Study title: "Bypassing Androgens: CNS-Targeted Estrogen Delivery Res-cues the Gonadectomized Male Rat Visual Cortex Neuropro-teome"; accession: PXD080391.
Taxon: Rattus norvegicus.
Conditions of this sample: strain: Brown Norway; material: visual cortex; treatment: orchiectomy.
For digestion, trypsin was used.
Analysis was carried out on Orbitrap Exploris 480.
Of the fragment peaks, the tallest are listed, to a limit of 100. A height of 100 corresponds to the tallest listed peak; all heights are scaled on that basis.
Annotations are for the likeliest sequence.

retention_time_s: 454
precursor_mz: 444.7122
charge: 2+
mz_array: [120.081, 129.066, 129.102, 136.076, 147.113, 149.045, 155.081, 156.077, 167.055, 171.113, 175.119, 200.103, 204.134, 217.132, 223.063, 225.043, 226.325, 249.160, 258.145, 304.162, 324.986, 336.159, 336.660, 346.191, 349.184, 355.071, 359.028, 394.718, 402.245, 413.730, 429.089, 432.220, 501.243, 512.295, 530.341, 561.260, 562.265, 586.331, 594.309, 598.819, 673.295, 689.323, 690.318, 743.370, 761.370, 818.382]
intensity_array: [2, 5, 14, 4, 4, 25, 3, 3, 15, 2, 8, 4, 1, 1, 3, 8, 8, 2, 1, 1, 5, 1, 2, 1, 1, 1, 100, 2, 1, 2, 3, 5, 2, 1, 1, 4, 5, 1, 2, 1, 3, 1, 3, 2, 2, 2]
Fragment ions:
y1 175.119
y2 304.162
y4 432.220
y5 561.260
y6 689.323
b2 129.066
b3 200.103
y6-18^2+ 336.159
Hits: {"AGAQEGAER": "fairly confident"}
Mods: none
Elemental formula: C34H57N13O15
Matched intensity: 11%
Bonds covered: 6 of 8
Observed mass: 887.410 Da
Residues the ladder does not order: A1-G2, G6-A7